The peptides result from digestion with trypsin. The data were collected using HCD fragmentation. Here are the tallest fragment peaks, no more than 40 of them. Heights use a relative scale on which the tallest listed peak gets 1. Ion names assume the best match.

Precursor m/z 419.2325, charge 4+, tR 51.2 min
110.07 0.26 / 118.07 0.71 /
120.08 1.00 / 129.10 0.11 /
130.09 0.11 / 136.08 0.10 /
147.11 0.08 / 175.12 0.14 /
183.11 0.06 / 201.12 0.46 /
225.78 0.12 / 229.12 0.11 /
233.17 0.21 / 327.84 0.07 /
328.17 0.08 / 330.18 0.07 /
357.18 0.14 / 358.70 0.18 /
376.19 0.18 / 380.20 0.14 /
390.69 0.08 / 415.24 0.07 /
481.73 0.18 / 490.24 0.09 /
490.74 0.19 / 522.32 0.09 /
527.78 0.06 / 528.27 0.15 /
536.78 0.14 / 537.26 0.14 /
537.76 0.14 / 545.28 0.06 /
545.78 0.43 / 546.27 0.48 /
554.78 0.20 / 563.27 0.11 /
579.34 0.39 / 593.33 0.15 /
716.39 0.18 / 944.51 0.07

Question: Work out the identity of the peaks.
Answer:
175.12 → y1 +R
522.32 → y4 +PHL
579.34 → y5 +G
716.39 → y6 +H
358.70 → y6^2
415.24 → y7^2 +L
944.51 → y8 +D
536.78 → y9^2 +Q
593.33 → y10^2 +L
376.19 → b3 +FLD
527.78 → y9-H2O^2
528.27 → y9-NH3^2
233.17 → a2
201.12 → internal LD-CO
229.12 → internal LD
357.18 → internal LQD
110.07 → H immonium
120.08 → F immonium

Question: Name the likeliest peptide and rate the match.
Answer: FLDILQDLHGPHLR
Confidence in the match: 0.99

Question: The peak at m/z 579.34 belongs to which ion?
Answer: m/z 579.34 is identified as y5, representing the last 5 residues (GPHLR), charge 1+.